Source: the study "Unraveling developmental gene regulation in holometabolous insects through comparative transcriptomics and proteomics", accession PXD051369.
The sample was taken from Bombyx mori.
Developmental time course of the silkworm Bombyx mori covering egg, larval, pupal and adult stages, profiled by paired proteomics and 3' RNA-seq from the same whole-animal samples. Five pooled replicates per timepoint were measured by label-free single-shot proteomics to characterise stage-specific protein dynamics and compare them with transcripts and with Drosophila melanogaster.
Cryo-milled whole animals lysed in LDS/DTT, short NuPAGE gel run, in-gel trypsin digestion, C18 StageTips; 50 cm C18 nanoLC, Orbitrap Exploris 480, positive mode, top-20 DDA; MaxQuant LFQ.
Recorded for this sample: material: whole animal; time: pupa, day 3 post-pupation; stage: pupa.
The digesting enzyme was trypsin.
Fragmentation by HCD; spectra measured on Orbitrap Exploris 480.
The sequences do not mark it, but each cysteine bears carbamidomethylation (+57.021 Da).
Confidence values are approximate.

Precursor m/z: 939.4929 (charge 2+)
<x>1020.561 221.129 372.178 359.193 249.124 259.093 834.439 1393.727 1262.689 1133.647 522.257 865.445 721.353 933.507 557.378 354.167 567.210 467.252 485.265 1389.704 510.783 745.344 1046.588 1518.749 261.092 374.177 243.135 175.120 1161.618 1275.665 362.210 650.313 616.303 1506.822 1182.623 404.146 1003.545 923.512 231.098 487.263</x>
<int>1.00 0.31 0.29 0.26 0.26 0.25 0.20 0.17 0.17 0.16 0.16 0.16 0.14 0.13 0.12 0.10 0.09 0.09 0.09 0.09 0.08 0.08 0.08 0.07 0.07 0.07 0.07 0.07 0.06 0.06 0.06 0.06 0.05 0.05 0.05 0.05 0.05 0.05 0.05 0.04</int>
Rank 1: EELLMEIPNHDALVVR
Reliability: almost certain, 99%
Elemental formula: C82H136N22O26S; Monoisotopic mass: 1876.9717 Da; Error: -0.2 ppm; Share of listed intensity explained: 58%; Backbone bonds with an ion: 9 of 15; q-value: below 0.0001; Measured neutral mass: 1876.971 Da; Order not fixed by the main ion series: N9-D11, A12-V15
Matched peaks: {"y9": 1020.561, "b3": 372.178, "b2": 259.093, "y12": 1393.727, "y11": 1262.689, "y10": 1133.647, "y5": 557.378, "b3-H2O": 354.167, "b4-H2O": 467.252, "b4": 485.265, "y9^2+": 510.783, "b6": 745.344, "int. ME": 261.092, "int. LME": 374.177, "int. EL": 243.135, "y1": 175.120, "b5": 616.303, "y13": 1506.822, "y9-NH3": 1003.545, "y8": 923.512, "a2": 231.098, "int. ELLM": 487.263}